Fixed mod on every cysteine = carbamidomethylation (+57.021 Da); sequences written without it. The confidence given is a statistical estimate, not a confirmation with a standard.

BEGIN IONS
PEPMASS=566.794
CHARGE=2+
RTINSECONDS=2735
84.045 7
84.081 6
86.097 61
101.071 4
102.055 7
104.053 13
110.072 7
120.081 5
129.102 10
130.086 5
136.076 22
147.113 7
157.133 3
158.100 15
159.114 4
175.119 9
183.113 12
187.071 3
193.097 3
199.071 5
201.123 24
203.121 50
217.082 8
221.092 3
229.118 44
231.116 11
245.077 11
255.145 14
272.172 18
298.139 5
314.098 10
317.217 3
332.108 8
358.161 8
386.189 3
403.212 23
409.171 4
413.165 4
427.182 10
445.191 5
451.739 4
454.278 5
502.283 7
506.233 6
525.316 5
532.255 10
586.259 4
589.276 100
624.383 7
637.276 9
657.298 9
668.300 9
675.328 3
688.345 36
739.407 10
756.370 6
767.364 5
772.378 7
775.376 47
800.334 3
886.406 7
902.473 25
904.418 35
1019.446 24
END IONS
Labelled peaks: immonium K-17 84.081, immonium M 104.053, immonium H 110.072, y(1)-18 129.102, y(1)-17 130.086, immonium Y 136.076, y(1) 147.113, a(2) 203.121, b(2) 231.116, y(3) 317.217, y(8)^2+ 451.739, y(4) 454.278, y(5) 525.316, y(6) 624.383, y(7) 739.407, y(8) 902.473
Leading candidate: MVYDVAHAVK
Estimated confidence: 0.99
Monoisotopic mass: 1131.5747 Da; Backbone bonds with an ion: 7 of 9; Taxon: Segatella baroniae; Order not shown by the fragments: M1-V2, A8-V9
Probably mixed in: LDESVGEMPR (2+), giving y(1) 175.119, b(2) 229.118, y(2) 272.172, b(3) 358.161, y(3) 403.212, b(4) 445.191, y(4) 532.255, y(5) 589.276, y(6) 688.345, y(7) 775.376, y(8) 904.418, y(9) 1019.446

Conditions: Organism(s): Segatella baroniae B14. Experimental condition: strain: B14; material: cells; medium: M2-B. Protein digestion was performed with trypsin. Note that the data were acquired on Q Exactive HF with HCD fragmentation.